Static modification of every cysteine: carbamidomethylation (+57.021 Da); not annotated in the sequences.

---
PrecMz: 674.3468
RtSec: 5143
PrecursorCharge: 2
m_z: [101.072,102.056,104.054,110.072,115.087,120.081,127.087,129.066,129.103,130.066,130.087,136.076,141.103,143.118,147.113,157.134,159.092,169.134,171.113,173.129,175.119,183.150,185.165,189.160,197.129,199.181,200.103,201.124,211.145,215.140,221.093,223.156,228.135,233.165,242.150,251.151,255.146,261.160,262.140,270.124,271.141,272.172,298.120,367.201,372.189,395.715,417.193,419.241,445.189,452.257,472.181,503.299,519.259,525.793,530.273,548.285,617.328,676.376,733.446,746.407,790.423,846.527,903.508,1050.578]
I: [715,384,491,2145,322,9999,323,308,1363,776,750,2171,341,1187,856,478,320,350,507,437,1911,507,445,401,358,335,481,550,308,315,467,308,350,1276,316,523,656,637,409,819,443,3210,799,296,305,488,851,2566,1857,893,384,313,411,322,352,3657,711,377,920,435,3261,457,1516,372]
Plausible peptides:
1. (pyro)-QWFLK(gg)EFPR (near certain)
PTMs: cyclisation to pyroglutamate on the N-terminus and a diglycine remnant of ubiquitin on K5
Monoisotopic mass: 1346.6772 Da
Mass error: +1.4 ppm
Explained intensity: 62%
Cleavages seen: 7 of 8
Source protein: Apolipoprotein L2 (APOL2, Q9BQE5)
Protein positions: 79-87
Measured neutral mass: 1346.679 Da
Ion assignments: 175.12 y1 +R, 272.17 y2 +P, 419.24 y3 +F, 548.29 y4 +E, 790.42 y5 +K(gg), 395.72 y5++, 903.51 y6 +L, 452.26 y6++, 1050.58 y7 +F, 525.79 y7++, 298.12 b2 +(pyro)-QW, 445.19 b3 +F, 255.15 y2-NH3, 530.27 y4-H2O, 270.12 a2, 417.19 a3, 233.17 int FL-CO, 261.16 int FL, 372.19 int K(gg)E, 503.30 int FLK(gg), 519.26 int K(gg)EF, 101.07 immonium Q, 102.06 immonium E, 120.08 immonium F, 159.09 immonium W

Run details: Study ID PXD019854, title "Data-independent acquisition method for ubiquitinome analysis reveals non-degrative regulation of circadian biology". The sample was obtained from Homo sapiens. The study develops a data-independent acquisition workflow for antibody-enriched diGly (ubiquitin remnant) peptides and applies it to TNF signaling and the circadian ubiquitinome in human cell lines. The sample: strain: U2OS; material: cells; treatment: MG132 (proteasome inhibitor); dose: 10 µM; time: 4 h; medium: DMEM with 10% fetal bovine serum; extract: diGly (K-ε-GG) antibody enrichment; fraction: pool P1. Protein cleavage by trypsin. Instrument: Q Exactive; fragmentation: HCD.